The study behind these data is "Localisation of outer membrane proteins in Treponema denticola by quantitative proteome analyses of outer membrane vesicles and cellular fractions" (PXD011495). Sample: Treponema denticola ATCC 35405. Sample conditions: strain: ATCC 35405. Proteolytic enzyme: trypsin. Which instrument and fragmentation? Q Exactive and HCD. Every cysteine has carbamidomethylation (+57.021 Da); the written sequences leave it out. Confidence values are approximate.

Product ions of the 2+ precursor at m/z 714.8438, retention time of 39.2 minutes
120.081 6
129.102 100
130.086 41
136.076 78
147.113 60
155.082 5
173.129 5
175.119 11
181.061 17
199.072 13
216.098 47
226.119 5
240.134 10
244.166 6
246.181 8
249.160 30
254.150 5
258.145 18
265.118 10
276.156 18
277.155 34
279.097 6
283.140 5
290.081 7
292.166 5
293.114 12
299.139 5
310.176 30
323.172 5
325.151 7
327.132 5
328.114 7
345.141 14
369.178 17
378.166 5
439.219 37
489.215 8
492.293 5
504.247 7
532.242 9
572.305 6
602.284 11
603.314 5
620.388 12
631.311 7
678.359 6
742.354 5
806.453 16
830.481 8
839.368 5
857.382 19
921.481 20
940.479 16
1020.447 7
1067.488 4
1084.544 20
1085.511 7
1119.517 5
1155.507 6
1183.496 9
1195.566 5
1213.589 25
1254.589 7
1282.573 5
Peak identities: 147.113 is y1 | 246.181 is y2 | 620.388 is y5 | 806.453 is y7 | 921.481 is y8 | 1084.544 is y9 | 1213.589 is y10 | 216.098 is b2 | 345.141 is b3 | 1183.496 is b10 | 1282.573 is b11 | 129.102 is y1-H2O | 130.086 is y1-NH3 | 1195.566 is y10-H2O | 199.072 is b2-NH3 | 327.132 is b3-H2O | 328.114 is b3-NH3 | 1155.507 is a10 | 265.118 is internal EY-CO | 279.097 is internal YD | 293.114 is internal EY | 120.081 is Imm-F | 136.076 is Imm-Y
Top candidate: SQEYDADRFAVK 0.99
Precursor error: +3.5 ppm
Share of listed intensity explained: 55%
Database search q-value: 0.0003
Protein's organism: Treponema denticola
Measured neutral mass: 1427.673 Da
Residues whose order the peaks leave open: S1-Q2, A6-D7, R8-A10